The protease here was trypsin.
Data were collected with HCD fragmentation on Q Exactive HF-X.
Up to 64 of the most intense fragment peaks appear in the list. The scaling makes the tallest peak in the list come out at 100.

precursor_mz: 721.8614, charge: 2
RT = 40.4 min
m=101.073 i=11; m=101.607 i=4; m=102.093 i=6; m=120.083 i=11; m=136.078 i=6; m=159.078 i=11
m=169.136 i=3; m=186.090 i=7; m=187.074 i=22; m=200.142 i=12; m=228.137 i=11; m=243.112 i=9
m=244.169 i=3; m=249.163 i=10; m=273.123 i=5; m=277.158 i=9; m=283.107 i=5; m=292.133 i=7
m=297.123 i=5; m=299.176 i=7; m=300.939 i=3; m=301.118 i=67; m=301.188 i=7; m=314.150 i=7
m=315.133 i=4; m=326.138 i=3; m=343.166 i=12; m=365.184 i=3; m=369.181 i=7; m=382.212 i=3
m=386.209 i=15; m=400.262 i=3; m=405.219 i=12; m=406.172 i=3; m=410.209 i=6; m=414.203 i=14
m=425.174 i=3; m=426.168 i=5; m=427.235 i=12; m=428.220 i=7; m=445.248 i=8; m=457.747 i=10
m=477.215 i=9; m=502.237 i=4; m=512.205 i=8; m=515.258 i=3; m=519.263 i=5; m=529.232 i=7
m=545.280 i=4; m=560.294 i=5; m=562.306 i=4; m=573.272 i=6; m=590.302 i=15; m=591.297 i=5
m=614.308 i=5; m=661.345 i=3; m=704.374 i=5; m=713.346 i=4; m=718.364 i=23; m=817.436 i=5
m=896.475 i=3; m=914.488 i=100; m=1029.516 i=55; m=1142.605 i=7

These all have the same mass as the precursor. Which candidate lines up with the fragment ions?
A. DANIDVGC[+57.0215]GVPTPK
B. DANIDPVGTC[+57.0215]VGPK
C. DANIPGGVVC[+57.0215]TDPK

B, sequence DANIDPVGTC[+57.0215]VGPK.

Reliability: 0.99
What each peak is:
| m/z | ion |
|---|---|
| 914.488 | y(9) |
| 301.118 | b(3) |
| 1029.516 | y(10) |
| 718.364 | y(7) |
| 187.074 | b(2) |
| 386.209 | a(4) |
| 414.203 | b(4) |
| 200.142 | internal NI-CO |
| 343.166 | internal NID |
| 228.137 | internal NI |
| 159.078 | a(2) |
| 457.747 | y(9)++ |
| 512.205 | b(5)-NH3 |
| 301.188 | y(3) |
| 1142.605 | y(11) |
| 529.232 | b(5) |
| 299.176 | internal ANI |
| 369.181 | internal DPVG |
| 186.090 | internal AN |
| 283.107 | b(3)-H2O |
| 273.123 | a(3) |
| 817.436 | y(8) |
| 614.308 | internal PVGTC[+57.0215]V |
| 560.294 | y(5) |
| 713.346 | p-NH3++ |
| 244.169 | y(2) |
| 661.345 | y(6) |
| 400.262 | y(4) |
| 896.475 | y(9)-H2O |
| 515.258 | y(10)++ |